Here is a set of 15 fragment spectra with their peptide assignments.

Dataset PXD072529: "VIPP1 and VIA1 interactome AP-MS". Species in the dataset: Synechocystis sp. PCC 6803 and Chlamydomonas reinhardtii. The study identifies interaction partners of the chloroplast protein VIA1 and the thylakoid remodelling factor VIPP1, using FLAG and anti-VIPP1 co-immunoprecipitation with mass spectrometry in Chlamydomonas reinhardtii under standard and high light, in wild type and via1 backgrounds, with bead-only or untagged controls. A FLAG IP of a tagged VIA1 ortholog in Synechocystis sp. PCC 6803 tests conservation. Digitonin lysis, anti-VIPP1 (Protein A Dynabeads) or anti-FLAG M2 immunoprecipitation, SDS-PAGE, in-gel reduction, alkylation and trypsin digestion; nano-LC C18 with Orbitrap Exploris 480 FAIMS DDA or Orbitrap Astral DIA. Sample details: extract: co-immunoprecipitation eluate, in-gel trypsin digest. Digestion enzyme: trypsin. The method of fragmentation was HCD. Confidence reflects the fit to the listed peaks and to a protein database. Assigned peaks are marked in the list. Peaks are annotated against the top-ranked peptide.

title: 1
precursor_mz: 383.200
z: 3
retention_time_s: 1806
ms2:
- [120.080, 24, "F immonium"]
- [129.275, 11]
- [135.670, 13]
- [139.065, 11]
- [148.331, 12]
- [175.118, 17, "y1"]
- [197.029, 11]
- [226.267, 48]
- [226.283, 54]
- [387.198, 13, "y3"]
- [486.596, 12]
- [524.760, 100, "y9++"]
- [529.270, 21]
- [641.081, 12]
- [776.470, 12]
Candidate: VGAFETRPDR
Estimated confidence: 0.90
Runners-up: none

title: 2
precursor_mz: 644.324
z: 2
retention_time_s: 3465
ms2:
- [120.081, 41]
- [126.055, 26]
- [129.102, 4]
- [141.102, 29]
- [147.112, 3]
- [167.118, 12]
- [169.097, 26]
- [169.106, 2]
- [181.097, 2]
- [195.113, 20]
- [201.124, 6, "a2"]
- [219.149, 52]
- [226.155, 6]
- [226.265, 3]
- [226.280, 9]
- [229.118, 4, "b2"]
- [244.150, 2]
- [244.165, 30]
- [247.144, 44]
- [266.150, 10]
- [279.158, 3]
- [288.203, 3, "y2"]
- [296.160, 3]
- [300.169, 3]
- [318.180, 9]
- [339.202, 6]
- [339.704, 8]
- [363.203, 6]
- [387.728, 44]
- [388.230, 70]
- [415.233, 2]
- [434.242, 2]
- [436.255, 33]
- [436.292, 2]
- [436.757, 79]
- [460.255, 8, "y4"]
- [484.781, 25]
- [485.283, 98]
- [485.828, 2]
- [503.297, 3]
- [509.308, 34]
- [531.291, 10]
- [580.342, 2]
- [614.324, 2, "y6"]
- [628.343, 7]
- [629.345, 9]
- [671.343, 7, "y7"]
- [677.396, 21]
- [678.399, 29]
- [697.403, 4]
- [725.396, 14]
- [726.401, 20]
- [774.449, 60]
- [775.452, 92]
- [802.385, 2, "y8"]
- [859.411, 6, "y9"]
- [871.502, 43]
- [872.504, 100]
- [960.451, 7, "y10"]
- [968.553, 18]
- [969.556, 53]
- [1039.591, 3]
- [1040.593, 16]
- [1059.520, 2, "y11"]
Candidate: EVVTGMGPGGDLR
Estimated confidence: 0.90
Runners-up: none

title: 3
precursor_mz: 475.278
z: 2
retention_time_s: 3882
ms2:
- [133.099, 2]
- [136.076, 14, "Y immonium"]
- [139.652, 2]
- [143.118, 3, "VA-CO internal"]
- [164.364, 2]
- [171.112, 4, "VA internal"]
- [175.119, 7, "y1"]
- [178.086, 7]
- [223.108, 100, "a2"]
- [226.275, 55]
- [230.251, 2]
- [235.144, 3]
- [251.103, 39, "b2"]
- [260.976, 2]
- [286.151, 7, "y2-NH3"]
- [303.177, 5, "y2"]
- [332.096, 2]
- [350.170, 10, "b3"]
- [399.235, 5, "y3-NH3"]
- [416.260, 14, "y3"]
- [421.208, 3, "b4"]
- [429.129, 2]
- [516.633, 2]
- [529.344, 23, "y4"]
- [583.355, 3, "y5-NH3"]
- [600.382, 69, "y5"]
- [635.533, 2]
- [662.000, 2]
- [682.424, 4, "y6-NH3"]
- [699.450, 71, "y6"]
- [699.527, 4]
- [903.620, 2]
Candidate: SYVALLQR
Estimated confidence: 0.99
Runners-up: none

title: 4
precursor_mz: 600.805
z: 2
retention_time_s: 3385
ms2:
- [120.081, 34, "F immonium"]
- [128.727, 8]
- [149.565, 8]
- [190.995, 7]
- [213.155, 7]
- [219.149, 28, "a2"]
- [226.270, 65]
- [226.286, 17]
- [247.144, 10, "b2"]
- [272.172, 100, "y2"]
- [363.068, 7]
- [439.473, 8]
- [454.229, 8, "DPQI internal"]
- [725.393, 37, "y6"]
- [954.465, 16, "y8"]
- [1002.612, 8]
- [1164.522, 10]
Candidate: VFNDPQIDPR
Estimated confidence: 0.90
Runners-up: none

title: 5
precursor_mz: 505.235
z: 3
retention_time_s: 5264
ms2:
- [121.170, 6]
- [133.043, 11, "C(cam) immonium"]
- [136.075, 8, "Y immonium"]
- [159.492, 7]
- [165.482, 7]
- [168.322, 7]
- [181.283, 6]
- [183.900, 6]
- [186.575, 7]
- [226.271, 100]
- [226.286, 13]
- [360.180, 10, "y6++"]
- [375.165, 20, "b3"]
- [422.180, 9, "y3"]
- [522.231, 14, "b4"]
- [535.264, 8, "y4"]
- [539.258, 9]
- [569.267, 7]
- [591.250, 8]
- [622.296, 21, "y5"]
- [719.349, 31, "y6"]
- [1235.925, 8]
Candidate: PYNFC[Carbamidomethyl]LPSLSC[Carbamidomethyl]R
Estimated confidence: 0.99
Runners-up: none

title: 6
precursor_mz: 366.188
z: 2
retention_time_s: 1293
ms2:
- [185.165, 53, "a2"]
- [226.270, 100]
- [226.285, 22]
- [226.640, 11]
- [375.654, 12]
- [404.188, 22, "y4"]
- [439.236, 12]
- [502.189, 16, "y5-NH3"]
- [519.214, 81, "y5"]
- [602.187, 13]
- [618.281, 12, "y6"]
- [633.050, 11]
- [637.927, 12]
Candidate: IVDDGGR
Estimated confidence: 0.98
Runners-up: none

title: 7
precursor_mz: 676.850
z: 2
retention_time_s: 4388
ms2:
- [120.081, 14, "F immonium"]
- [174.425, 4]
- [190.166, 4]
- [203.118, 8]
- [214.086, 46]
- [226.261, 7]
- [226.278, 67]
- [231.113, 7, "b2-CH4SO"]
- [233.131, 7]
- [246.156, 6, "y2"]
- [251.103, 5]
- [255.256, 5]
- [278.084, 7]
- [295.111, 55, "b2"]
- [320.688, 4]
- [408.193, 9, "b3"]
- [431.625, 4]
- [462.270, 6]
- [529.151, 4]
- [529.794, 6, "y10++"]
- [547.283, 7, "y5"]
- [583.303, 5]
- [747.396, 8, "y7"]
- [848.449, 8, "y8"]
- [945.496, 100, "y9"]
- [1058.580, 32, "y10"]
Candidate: FM[Oxidation]LPTTVTAEAR
Estimated confidence: 0.99
Runners-up: none

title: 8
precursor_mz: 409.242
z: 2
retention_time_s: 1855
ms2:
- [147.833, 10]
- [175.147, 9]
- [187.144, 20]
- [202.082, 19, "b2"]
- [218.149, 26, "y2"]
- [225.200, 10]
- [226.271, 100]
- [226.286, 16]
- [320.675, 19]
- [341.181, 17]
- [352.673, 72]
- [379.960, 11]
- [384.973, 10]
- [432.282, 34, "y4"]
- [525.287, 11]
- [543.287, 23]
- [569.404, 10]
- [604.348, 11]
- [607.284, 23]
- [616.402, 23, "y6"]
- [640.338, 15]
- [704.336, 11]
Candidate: SNAITIAK
Estimated confidence: 0.90
Runners-up: none

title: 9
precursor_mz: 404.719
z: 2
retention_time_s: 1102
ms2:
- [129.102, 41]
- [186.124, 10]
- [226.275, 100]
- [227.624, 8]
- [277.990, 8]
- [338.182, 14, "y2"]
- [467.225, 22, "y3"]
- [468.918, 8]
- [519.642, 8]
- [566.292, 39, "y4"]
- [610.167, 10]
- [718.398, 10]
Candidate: GGKVEYR
Estimated confidence: 0.98
Runners-up: none

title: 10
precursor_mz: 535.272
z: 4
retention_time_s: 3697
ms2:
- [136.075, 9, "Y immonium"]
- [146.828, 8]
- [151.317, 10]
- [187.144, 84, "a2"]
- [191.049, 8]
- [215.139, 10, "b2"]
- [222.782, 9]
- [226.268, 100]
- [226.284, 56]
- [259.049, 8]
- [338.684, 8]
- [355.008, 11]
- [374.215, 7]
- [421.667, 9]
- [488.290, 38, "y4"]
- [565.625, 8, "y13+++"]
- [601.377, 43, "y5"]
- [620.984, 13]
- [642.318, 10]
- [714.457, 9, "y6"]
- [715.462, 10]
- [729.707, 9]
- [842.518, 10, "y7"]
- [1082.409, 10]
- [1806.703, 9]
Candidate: TLNDM[Oxidation]RQEYEQLIAKNR
Estimated confidence: 0.90
Runners-up: none

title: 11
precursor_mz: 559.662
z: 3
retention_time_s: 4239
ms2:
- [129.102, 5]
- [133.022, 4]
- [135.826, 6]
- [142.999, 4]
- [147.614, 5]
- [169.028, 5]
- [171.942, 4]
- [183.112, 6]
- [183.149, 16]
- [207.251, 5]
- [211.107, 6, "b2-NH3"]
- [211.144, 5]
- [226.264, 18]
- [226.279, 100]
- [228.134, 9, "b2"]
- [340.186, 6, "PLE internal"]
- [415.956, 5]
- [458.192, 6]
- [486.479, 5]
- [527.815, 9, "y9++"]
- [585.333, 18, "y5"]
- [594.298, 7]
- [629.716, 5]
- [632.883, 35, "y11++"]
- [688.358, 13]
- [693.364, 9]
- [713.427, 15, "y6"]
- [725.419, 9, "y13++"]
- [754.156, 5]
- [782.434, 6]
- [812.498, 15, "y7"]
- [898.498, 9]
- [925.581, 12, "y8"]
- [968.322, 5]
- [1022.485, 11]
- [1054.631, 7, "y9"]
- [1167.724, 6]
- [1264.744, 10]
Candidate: LNGQPLELVKPEALR
Estimated confidence: 0.99
Runners-up: none

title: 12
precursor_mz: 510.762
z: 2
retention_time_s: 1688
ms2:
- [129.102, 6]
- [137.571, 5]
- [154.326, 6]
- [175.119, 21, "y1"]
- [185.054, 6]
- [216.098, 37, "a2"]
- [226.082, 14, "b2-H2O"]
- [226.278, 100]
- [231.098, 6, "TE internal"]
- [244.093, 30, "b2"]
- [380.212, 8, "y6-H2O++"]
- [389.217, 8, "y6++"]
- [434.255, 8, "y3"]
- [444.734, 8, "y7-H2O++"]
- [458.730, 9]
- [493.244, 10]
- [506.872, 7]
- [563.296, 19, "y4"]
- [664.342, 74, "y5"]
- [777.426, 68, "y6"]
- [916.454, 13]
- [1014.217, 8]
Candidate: NELTEMKR
Estimated confidence: 0.99
Runners-up: none

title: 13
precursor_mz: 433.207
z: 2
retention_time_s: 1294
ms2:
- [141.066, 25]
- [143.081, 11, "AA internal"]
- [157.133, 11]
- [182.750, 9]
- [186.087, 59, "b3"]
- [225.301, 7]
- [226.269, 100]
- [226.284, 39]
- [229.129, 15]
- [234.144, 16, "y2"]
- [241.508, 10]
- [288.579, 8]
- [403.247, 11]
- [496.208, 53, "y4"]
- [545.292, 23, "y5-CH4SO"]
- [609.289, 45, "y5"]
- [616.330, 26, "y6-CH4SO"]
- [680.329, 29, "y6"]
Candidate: GGAALDM[Oxidation]SK
Estimated confidence: 0.99
Runners-up: none

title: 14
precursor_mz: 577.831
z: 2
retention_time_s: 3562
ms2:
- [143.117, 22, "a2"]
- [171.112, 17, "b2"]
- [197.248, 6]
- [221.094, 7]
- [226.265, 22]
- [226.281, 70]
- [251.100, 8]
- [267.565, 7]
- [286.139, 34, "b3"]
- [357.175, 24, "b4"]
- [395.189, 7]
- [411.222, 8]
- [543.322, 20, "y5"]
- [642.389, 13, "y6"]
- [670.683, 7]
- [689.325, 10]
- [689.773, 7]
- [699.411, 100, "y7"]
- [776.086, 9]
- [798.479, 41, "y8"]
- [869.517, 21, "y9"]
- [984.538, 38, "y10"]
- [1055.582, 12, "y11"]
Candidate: VADAVGVTLGPR
Estimated confidence: 0.99
Runners-up: none

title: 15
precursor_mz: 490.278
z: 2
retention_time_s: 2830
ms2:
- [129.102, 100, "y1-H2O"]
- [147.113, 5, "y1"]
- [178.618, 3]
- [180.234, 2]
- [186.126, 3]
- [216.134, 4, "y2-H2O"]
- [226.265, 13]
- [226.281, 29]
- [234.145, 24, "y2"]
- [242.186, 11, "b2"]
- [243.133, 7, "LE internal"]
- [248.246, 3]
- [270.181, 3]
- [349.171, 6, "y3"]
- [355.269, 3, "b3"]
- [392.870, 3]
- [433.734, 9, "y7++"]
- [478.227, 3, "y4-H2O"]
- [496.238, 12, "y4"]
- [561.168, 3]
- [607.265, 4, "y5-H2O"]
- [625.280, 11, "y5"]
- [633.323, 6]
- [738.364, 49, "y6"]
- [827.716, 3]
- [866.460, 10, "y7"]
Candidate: LKLEFDSK
Estimated confidence: 0.99
Runners-up: none